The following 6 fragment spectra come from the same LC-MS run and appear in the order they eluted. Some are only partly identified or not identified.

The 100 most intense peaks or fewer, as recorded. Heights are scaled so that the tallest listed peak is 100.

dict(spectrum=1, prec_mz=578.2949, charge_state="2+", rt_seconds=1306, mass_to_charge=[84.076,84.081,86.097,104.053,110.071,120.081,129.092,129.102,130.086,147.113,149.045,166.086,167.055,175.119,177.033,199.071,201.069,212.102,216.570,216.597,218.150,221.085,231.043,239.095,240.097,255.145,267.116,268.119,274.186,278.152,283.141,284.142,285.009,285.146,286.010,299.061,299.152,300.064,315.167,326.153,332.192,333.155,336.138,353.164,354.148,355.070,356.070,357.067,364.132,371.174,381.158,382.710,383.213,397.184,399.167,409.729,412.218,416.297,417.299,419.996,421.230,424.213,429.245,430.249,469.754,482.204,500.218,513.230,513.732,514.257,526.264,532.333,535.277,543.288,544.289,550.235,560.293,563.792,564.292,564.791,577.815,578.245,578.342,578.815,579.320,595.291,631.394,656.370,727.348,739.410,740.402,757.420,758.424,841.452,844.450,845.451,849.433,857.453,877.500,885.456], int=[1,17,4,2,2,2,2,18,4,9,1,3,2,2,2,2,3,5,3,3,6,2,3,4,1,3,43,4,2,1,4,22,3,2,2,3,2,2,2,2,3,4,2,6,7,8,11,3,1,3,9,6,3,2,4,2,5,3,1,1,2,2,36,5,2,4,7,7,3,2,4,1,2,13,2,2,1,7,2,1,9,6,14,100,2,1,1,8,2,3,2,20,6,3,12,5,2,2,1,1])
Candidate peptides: no peptide assigned
Observed mass: 1154.575 Da

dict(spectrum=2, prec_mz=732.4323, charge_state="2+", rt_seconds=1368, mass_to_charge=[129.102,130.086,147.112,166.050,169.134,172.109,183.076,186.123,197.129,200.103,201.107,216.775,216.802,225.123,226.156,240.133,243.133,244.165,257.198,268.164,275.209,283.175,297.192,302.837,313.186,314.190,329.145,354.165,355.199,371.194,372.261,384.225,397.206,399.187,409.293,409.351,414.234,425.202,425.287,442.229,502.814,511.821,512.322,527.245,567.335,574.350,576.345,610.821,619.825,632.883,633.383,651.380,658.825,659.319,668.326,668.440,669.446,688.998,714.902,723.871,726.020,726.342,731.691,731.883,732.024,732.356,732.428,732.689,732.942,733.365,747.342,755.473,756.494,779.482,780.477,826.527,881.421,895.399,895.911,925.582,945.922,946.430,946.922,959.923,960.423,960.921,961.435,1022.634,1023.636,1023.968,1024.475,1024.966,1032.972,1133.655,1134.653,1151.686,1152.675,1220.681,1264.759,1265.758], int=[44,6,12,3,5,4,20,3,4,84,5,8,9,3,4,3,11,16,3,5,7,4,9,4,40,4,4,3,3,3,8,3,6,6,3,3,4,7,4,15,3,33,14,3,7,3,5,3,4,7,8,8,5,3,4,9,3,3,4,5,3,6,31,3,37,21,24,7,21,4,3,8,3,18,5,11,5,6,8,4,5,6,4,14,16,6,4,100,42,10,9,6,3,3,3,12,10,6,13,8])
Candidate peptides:
- AQLEPVASPAKKPK: 99%
Protein match: Plectin (Plec, Q9QXS1) | Observed mass: 1462.850 Da | Order taken from the database: A1-Q2, V6-A7, P9-K11
Assigned peaks: y1-18 129.102; y1-17 130.086; y1 147.112; int(PV-28) 169.134; a2 172.109; b2-17 183.076; int(PV) 197.129; b2 200.103; b2 13C 201.107; int(LE-18) 225.123; y2-18 226.156; int(LE) 243.133; y2 244.165; int(KK) 257.198; int(PVA) 268.164; int(PAK) 297.192; b3 313.186; b3 13C 314.190; int(PVAS) 355.199; int(QLE) 371.194; y3 372.261; int(SPAK) 384.225; int(EPVA) 397.206; a4 414.234; b4-17 425.202; int(PAKK) 425.287; b4 442.229; y10-18^2 502.814; y10^2 511.821; y10^2 13C 512.322; y11-18^2 567.335; y11^2 576.345; y12^2 632.883; y12^2 13C 633.383; y6 668.440; y6 13C 669.446; precursor^2 732.428; y7 755.473; y9 925.582; y10 1022.634; y10 13C 1023.636; y11-18 1133.655; y11-17 1134.653; y11 1151.686; y12 1264.759; y12 13C 1265.758

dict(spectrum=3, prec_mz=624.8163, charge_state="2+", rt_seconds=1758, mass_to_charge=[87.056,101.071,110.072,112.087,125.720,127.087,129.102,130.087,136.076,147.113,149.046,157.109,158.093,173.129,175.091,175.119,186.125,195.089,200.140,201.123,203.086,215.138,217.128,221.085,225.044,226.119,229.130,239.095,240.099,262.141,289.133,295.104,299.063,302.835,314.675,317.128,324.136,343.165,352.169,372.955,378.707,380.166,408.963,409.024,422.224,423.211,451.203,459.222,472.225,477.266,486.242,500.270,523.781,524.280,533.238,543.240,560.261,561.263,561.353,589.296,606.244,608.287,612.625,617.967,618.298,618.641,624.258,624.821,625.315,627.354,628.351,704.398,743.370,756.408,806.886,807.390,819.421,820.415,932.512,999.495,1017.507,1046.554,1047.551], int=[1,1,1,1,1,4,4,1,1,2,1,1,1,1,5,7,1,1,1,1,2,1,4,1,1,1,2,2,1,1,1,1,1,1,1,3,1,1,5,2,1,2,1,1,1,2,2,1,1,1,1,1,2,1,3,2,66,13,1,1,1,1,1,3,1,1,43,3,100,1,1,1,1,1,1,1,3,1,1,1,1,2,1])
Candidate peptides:
- AMNLDQVSKDK: 99%
Observed mass: 1247.618 Da | Order taken from the database: Q6-V7, S8-K9
Assigned peaks: N immonium 87.056; Q immonium 101.071; y1-18 129.102; y1-17 130.087; y1 147.113; a2 175.091; b2 203.086; y2 262.141; a3 289.133; b3 317.128; y4 477.266; y9^2 523.781; y9^2 13C 524.280; b10-17^2 543.240; y10^2 589.296; precursor^2 624.821; y6 704.398; y7 819.421; y8 932.512; y9 1046.554; y9 13C 1047.551

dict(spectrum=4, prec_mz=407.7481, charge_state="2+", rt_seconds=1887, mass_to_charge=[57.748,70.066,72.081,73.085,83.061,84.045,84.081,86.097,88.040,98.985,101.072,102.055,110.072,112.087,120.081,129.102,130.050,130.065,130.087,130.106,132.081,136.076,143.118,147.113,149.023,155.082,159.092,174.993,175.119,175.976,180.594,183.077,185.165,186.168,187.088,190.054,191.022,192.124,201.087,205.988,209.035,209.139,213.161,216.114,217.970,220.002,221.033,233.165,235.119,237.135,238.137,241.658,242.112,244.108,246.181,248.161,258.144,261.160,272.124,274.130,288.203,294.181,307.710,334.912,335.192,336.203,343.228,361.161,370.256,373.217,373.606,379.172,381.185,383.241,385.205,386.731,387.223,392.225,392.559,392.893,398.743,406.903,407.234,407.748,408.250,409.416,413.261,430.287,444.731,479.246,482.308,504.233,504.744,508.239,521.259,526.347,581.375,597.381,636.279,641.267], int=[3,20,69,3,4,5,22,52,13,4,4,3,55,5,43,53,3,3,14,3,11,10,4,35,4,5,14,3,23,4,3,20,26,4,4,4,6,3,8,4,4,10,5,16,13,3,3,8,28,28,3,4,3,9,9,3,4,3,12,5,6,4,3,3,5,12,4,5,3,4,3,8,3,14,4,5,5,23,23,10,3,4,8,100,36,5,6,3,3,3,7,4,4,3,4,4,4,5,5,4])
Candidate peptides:
- [Acetyl]-SAALVRR: 35%
Observed mass: 813.482 Da
Assigned peaks: V immonium 72.081; V immonium 13C 73.085; L/I immonium 86.097; a1 102.055; R-17 immonium 112.087; b1 130.050; y1 175.119; b2-18 183.077; b2 201.087; b3 272.124; y5^2 307.710; y6^2 343.228; b4 385.205; precursor-18^2 398.743; precursor^2 407.748; precursor^2 13C 408.250; y3-17 413.261; y3 430.287; y4-17 526.347; y5-17 597.381
Further peaks fit a co-eluting peptide: HPGSFDVVHVK (3+, m/z 407.88): y1 147.113; b2 235.119; y2 246.181; b4 379.172; y3 383.241; y4 482.308; y5 581.375; b6 641.267

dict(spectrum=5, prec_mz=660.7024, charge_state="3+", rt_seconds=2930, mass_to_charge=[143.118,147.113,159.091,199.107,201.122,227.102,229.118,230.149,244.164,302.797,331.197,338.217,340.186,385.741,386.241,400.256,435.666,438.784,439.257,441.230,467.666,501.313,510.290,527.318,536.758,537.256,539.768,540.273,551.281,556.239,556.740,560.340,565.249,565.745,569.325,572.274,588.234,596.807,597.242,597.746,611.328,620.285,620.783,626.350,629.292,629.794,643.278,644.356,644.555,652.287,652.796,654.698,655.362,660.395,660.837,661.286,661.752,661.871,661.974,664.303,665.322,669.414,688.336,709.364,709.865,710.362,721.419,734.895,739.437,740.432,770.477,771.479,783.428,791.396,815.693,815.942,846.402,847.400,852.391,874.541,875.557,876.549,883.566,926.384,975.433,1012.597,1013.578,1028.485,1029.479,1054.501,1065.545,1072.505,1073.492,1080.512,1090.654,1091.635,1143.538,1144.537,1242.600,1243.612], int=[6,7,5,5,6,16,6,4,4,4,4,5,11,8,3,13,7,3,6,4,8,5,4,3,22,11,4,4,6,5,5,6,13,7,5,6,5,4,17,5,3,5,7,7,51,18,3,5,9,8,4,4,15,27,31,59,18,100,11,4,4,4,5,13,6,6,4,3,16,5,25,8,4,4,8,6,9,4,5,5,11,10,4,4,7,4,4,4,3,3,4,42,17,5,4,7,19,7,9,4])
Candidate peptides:
- QGGPSAGKWVELPITKSPK: 90%
Protein match: E3 ubiquitin-protein ligase MYCBP2 (Mycbp2, Q7TPH6) | Observed mass: 1979.085 Da | Order taken from the database: Q1-V10, P13-I14
Assigned peaks: y1 147.113; W immonium 159.091; y4^2 230.149; y2 244.164; y3 331.197; y7^2 385.741; y7^2 13C 386.241; y5 560.340; b12-18^2 596.807; precursor-18^3 654.698; y7 770.477; y7 13C 771.479; b9-17 852.391; y8 883.566; y9 1012.597; b11-17 1080.512
Further peaks fit a co-eluting peptide: GIKTPEIVAPESAHAAFDK (3+, m/z 661.02): b4 400.256; y5 551.281; b6 626.350; y6 688.336; b7 739.437; y10 1072.505; y11 1143.538

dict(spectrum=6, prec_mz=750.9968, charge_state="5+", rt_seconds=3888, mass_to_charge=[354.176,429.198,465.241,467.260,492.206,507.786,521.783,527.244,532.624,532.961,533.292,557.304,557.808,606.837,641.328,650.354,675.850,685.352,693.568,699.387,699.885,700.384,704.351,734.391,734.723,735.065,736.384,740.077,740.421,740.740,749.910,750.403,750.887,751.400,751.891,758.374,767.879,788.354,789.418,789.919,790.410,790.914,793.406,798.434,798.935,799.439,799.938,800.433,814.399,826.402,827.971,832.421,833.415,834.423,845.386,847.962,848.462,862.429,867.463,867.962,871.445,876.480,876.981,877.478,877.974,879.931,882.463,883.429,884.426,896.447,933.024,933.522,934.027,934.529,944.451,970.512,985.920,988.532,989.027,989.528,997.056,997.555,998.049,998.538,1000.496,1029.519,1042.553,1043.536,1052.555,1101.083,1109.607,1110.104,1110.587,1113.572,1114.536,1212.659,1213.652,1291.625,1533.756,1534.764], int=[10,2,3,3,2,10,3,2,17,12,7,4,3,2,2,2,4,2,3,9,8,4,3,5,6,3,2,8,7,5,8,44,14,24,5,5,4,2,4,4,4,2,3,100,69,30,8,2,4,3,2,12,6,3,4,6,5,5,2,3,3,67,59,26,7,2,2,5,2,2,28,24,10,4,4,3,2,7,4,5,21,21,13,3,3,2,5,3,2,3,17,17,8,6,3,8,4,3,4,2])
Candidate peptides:
- LEGEFKQPIAVSSM[Oxidation]PQQIGVPTSSLTQVVHSAGRR: 90%
Protein match: Serine/threonine-protein kinase WNK1 (Wnk1, P83741) | Observed mass: 3749.948 Da | Order taken from the database: L1-E4, F5-K6, S13-M14, P15-Q16, P21-T22, S23-R35
Assigned peaks: int(PQQ) 354.176; b4 429.198; b8^2 465.241; int(PQQI) 467.260; b9^2 521.783; y15^3 532.624; y15^3 13C 532.961; y15^3 13C2 533.292; b10^2 557.304; b10^2 13C 557.808; b11^2 606.837; b12^2 650.354; b13-17^2 685.352; y13^2 699.387; y13^2 13C 699.885; y13^2 13C2 700.384; b6 704.351; y21^3 740.077; b14-18^2 758.374; y15-18^2 789.418; y15-18^2 13C 789.919; y15^2 798.434; y15^2 13C 798.935; y15^2 13C2 799.439; y15^2 13C3 799.938; b7-18 814.399; b7 832.421; y16^2 847.962; y16^2 13C 848.462; y17-18^2 867.463; y17-17^2 867.962; y17^2 876.480; y17^2 13C 876.981; y17^2 13C2 877.478; y17^2 13C3 877.974; b16^2 879.931; y18^2 933.024; y18^2 13C 933.522; y18^2 13C2 934.027; y18^2 13C3 934.529; y19-17^2 988.532; y19-17^2 13C 989.027; y19-17^2 13C2 989.528; y19^2 997.056; y19^2 13C 997.555; y19^2 13C2 998.049; b18^2 1000.496; b9 1042.553; y20-17^2 1052.555; y21-17^2 1101.083; y21^2 1109.607; y21^2 13C 1110.104; b10 1113.572; b11 1212.659; b11 13C 1213.652; b14 1533.756; b14 13C 1534.764

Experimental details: The sample derives from Mus musculus. The sample: strain: NRAS-mutated mouse melanoma cells; material: cultured melanoma cells; medium: HAM F-12 with 10% fetal bovine serum; extract: anti-ARAF immunoprecipitation, on-bead tryptic digest. Enzyme used for proteolysis: trypsin. The measurements used Q Exactive HF-X as the mass spectrometer and HCD for fragmentation.